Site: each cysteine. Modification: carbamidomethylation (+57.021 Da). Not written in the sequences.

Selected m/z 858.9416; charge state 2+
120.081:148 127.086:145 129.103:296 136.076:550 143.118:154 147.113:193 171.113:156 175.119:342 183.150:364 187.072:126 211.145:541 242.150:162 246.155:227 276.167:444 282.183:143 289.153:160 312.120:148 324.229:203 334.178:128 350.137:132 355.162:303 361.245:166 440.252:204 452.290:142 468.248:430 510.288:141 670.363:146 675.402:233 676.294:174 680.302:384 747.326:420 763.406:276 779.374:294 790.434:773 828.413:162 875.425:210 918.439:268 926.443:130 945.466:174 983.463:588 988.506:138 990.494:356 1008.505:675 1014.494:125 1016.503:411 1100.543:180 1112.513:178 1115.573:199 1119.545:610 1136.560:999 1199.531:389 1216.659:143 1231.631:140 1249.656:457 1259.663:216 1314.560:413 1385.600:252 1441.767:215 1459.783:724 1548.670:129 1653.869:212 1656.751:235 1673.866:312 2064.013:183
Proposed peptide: ADAPLIQW(diox)DATAATLK
Confidence: high
Modifications: dioxidation on W8 | Theoretical neutral mass: 1715.8730 Da | Precursor error: -2.5 ppm | Explained intensity: 40% | Cleavages seen: 10 of 15 | Protein match: Cytidine deaminase (cdd, A0AA42QXZ8) | Protein positions: 266-281 | Neutral mass: 1715.869 Da | Stretches of unproven order: A1-D2, A10-A13, T14-L15
Fragment assignments: y1-H2O+ = 129.10 | y1+ = 147.11 | b2+ = 187.07 | APL internal = 282.18 | PLI internal = 324.23 | b4+ = 355.16 | y3+ = 361.25 | a5+ = 440.25 | PLIQ internal = 452.29 | b5+ = 468.25 | y7+ = 675.40 | y8+ = 790.43 | y9-H2O+ = 990.49 | y9+ = 1008.51 | y10-NH3+ = 1119.55 | y10+ = 1136.56 | y11-H2O+ = 1231.63 | y11+ = 1249.66 | y13-H2O+ = 1441.77 | y13+ = 1459.78

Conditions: Source species: Enterobacter cloacae. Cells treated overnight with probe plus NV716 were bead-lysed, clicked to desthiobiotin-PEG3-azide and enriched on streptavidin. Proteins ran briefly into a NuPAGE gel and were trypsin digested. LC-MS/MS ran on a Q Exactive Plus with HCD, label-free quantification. Proteolytic enzyme: trypsin. Data acquired on Q Exactive Plus. Multiply charged fragments may be listed at their singly charged m/z, since the data were charge-deconvoluted.